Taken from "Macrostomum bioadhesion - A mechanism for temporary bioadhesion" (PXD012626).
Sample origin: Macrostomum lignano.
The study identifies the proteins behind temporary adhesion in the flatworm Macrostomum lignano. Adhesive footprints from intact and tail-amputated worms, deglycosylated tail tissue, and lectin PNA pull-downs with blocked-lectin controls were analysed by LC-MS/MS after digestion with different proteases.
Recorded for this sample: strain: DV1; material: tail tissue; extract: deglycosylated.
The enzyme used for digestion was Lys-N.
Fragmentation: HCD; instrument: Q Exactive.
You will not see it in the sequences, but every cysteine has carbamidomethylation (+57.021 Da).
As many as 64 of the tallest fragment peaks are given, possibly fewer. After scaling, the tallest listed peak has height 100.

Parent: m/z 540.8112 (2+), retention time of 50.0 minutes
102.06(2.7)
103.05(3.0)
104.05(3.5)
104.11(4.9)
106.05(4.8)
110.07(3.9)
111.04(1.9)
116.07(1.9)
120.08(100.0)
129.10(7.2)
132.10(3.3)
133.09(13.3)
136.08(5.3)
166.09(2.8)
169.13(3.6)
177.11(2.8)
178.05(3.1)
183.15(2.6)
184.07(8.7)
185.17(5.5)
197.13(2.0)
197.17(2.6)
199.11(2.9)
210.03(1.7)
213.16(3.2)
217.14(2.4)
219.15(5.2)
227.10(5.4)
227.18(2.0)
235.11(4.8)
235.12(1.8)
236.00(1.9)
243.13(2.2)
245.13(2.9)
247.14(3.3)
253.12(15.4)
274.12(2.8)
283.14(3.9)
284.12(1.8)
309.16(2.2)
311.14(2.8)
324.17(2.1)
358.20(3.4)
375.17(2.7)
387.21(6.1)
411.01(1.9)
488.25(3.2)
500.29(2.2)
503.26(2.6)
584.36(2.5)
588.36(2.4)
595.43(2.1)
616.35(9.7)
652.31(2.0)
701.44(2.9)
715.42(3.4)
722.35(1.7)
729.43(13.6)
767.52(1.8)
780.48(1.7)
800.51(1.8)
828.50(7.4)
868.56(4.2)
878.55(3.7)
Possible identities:
#1 KTCLLIVFS: confident
Modified residues: only the fixed ones
Precursor error: +2.7 ppm
Matched intensity: 59%
Backbone bonds with an ion: 5 of 8
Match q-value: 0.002
Precursor neutral mass: 1079.608 Da
Residues whose order the peaks leave open: K1-L4
Fragment annotation: {"imm(F)": 120.08, "y2": 253.12, "b6": 729.43, "b5": 616.35, "b7": 828.50, "CLL internal": 387.21, "IV-CO internal": 185.17, "VF-CO internal": 219.15, "y2-H2O": 235.11, "y1": 106.05, "VF internal": 247.14, "TCLL internal": 488.25, "IV internal": 213.16, "a6": 701.44, "CL internal": 274.12, "TCL internal": 375.17, "b4": 503.26, "a5": 588.36, "CLLI internal": 500.29, "LL internal": 227.18, "a7": 800.51}